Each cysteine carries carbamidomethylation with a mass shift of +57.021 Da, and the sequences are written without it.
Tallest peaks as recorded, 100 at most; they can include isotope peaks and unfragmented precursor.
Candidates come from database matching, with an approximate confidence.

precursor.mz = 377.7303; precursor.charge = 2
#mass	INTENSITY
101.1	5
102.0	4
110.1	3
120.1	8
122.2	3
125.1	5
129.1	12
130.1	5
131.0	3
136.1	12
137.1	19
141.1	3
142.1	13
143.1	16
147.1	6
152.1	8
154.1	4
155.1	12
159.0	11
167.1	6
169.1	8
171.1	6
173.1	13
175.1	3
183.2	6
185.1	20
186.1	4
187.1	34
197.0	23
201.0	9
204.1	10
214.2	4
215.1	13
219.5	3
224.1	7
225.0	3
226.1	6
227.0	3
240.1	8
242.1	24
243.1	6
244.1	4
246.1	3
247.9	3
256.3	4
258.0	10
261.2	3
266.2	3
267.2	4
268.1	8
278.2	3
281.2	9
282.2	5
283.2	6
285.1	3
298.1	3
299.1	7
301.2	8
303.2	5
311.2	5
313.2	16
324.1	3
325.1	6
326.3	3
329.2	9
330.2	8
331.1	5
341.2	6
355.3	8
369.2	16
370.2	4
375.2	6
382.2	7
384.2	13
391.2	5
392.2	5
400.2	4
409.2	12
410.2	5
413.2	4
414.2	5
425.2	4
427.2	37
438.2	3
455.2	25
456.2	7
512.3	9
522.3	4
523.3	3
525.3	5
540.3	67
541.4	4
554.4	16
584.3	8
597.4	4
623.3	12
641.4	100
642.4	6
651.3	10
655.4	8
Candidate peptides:
1. ISVAAASK[+8.0142] (confidence 99%)
Mass error: -2.1 ppm
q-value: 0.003
Species: Homo sapiens
Observed mass: 753.446 Da
Order not fixed by the main ion series: none
Marked peaks:
y1: 155.1
y2: 242.1
y3: 313.2
y4: 384.2
y5: 455.2
y6: 554.4
y7: 641.4
b2: 201.0
y1-H2O: 137.1
y5-NH3: 438.2
y7-H2O: 623.3
b2-H2O: 183.2
a2: 173.1
y5 13C: 456.2
y7 13C: 642.4

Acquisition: This one is from Homo sapiens. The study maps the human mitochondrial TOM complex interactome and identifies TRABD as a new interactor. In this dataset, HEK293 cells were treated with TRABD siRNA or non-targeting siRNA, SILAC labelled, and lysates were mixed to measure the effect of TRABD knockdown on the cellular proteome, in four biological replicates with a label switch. Conditions of this sample: strain: HEK293 Flp-In T-REx; material: whole cell lysate; medium: SILAC DMEM high glucose with 10% dialyzed FBS; time: 72 h after siRNA transfection; silac mix: TRABD siRNA versus non-targeting siRNA. Peptides were generated by digestion with trypsin. The mass spectrometer used was Orbitrap Ascend, with HCD as the fragmentation method. Expect fragment mass errors of up to 0.5 m/z.